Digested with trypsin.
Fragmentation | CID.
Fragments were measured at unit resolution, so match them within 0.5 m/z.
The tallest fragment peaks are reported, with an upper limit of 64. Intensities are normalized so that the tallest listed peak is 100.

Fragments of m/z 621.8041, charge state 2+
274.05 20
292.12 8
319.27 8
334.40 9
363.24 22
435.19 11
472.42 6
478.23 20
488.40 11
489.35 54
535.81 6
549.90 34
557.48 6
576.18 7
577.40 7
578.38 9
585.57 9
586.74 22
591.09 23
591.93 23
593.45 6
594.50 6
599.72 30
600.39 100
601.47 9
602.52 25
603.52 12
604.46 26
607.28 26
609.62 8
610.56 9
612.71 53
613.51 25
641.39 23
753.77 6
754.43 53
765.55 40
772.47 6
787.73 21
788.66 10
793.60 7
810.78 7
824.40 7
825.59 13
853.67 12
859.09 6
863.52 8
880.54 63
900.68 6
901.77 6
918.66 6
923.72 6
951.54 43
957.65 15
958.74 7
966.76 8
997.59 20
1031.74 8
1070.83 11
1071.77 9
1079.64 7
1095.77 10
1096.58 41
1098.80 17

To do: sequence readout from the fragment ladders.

The 2+ precursor ion, m/z 621.8041, has neutral mass 1241.594 Da.

y ladder from the C-terminus, baseline water + proton = 19.018:
y 489.35: +470.33 = an unread stretch
y 602.52: +113.17 = L/I
y 765.55: +163.03 = Y
y 880.54: +114.99 = D
y 951.54: +71.00 = A
What remains between the final y ion and the whole peptide (MH+)? 291.06 = a gap that fits C(+57.02) + M, or K/Q + Y (order open)

b series, reading in from the N-terminus, initial value a proton (1.007):
b2 292.12: +291.11 = a gap that fits C(+57.02) + M, or K/Q + Y (order open)
b3 363.24: +71.12 = A
b4 478.23: +114.99 = D
b5 641.39: +163.16 = Y
b6 754.43: +113.04 = L/I
b8 997.59: +243.16 = a gap that fits D + K/Q, or E + N, or G + W, or R + S (order open)
b9 1096.58: +98.99 = V
Beyond the last b ion, up to the whole peptide (MH+, less water): 128.01 = K/Q

Sequence with mass gaps: [gap 291.11]ADYL[gap 243.16]V(K/Q). L stands for leucine or isoleucine, which have the same mass.

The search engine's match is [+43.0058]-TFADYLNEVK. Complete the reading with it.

The gap of 291.11 is [+43.0058]-TF, calculated 291.122.
The gap of 243.16 is NE, calculated 243.086.
Calculated mass 1241.593 Da; observed 1241.594 Da.

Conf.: 90%
Fragment matches: 489.35 -> y4 | 602.52 -> y5 | 765.55 -> y6 | 880.54 -> y7 | 951.54 -> y8 | 549.90 -> y9^2 | 292.12 -> b2 | 363.24 -> b3 | 478.23 -> b4 | 641.39 -> b5 | 754.43 -> b6 | 997.59 -> b8 | 1096.58 -> b9 | 472.42 -> y4-NH3 | 863.52 -> y7-NH3 | 1079.64 -> b9-NH3 | 612.71 -> parent-H2O^2 | 603.52 -> y5 iso1